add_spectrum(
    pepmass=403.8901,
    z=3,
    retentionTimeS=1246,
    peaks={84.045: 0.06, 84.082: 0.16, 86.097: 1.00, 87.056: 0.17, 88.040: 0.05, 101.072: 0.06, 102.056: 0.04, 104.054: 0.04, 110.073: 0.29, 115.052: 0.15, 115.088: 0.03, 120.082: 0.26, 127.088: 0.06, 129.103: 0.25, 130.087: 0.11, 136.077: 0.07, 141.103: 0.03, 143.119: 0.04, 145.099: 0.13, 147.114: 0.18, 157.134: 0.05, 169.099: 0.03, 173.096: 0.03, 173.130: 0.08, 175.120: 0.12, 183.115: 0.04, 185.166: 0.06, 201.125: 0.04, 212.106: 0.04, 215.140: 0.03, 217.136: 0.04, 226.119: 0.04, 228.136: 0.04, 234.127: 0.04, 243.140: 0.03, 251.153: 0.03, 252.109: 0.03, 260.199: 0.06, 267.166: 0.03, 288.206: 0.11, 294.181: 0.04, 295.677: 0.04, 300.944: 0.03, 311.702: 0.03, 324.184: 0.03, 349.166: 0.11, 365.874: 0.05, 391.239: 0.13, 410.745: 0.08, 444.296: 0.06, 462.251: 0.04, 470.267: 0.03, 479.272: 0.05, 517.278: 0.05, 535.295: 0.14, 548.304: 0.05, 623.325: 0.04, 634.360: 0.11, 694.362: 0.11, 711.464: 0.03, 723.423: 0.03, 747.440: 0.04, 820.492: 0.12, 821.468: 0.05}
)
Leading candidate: GGPNHIVGSPFK
Conf.: very high
PTMs: none
Theoretical neutral mass: 1208.6302 Da
Bonds covered: 8 of 11
From protein: Filamin-B (FLNB, O75369)
Residues: 2457-2468
Taxon: Homo sapiens
Order not fixed by the main ion series: N4-H5, G8-S9
Peak identities: immonium L/I (86.097); immonium H (110.073); immonium F (120.082); y1-H2O (129.103); y1 (147.114); a2 (87.056); immonium K-NH3 (84.082); b2 (115.052); y5 (535.295); y3 (391.239); y1-NH3 (130.087); y6 (634.360); int PNH (349.166); y10+++ (365.874); y5-H2O (517.278); y10++ (548.304); y2 (294.181); int PNHI (462.251); y7 (747.440); b3 (212.106); int HI (251.153); int NH (252.109)

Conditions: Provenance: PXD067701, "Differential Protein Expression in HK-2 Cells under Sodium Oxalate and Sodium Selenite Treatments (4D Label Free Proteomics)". The sample was obtained from Homo sapiens. Peptides were generated by digestion with trypsin. Fragmentation was carried out by HCD, with Q Exactive as the instrument.